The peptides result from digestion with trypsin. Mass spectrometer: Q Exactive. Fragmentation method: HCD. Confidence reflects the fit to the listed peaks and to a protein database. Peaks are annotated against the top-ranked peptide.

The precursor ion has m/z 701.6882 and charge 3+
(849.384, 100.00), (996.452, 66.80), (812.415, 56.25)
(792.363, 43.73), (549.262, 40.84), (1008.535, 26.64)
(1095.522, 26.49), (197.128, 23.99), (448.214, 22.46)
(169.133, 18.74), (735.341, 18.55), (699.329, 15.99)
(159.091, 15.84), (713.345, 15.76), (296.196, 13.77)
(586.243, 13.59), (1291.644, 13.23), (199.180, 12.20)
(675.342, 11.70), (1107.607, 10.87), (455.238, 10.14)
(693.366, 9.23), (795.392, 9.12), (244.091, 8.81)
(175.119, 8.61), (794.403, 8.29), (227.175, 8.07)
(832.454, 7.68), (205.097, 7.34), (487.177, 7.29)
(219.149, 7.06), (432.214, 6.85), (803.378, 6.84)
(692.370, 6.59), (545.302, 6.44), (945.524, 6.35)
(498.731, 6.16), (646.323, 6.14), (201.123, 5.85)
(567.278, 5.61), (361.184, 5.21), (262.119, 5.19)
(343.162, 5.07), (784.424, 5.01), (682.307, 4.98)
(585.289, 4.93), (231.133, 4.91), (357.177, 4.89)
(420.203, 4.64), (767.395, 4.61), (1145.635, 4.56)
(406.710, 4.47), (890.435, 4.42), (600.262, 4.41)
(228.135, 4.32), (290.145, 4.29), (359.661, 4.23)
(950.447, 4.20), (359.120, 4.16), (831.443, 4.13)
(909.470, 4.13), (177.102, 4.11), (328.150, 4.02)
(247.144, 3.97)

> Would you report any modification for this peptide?
Yes, formylation on S18.

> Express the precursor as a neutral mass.
Subtract 1.00728 from the m/z and multiply the result by 3: 2102.043 Da.

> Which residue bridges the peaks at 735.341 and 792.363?
The residue mass of glycine (G) is 57.021, which matches the gap of 57.022.

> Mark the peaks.
y1 175.119; y2 290.145; y3 361.184; y4 448.214; y5 549.262; y6 735.341; y7 792.363; y8 849.384; y9 996.452; y9^2 498.731; y10 1095.522; y12 1291.644; y12^2 646.323; b2 227.175; b5 585.289; b6 713.345; b7 812.415; b8 909.470; b9 1008.535; b10 1107.607; y6-NH3^2 359.661; b5-H2O 567.278; b7-H2O 794.403; b7-NH3 795.392; a2 199.180; a7 784.424; int. VP-CO 169.133; int. FG-CO 177.102; int. VP 197.128; int. FG 205.097; int. VF-CO 219.149; int. QV 228.135; int. DQ 244.091; int. VF 247.144; int. FGG 262.119; int. VPV 296.196; int. DQV 343.162; int. IDQ 357.177; int. DQD 359.120; int. DQDQ 487.177; immonium W 159.091

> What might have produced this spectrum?
LIDQDQVPVVFGGWTSAS(fo)R - 90%

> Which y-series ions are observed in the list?
y1, y2, y3, y4, y5, y6, y7, y8, y9, y10 and y12.

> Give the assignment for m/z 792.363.
The peak at m/z 792.363 is the ion y7, which here means the last 7 residues (GWTSASR), charge 1+.

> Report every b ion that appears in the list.
b2, b5, b6, b7, b8, b9 and b10.